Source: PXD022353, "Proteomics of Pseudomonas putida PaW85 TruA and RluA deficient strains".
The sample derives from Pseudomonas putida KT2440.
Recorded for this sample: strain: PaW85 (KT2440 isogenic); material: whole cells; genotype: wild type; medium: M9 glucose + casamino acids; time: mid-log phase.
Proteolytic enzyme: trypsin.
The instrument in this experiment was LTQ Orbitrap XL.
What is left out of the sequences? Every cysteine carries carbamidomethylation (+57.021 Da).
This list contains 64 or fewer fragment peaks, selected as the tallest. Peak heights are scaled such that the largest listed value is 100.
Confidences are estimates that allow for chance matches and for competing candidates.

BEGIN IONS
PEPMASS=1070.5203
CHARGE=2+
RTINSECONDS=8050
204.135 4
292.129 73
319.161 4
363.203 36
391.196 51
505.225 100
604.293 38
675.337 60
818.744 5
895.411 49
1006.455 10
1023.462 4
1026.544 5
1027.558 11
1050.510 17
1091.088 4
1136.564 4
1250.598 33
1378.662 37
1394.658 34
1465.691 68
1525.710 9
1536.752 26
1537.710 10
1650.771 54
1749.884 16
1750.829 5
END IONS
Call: AGYVVNASGANLQGYAVGEDGK (confidence 99%)
Modified residues: none | Calculated monoisotopic mass: 2139.0233 Da | Precursor error: +1.3 ppm | Cleavages seen: 14 of 21 | Precursor neutral mass: 2139.026 Da | Order not fixed by the main ion series: A1-Y3, N6-A7, G9-A10, G14-Y15, G18-E19, G21-K22
Marked peaks: y2 (204.135), b3 (292.129), y3 (319.161), a4 (363.203), b4 (391.196), y5 (505.225), y6 (604.293), b7 (675.337), y9 (895.411), y10-17 (1006.455), y10 (1023.462), y11 (1136.564), y12 (1250.598), y14 (1378.662), b15 (1465.691), b16 (1536.752), y17 (1650.771)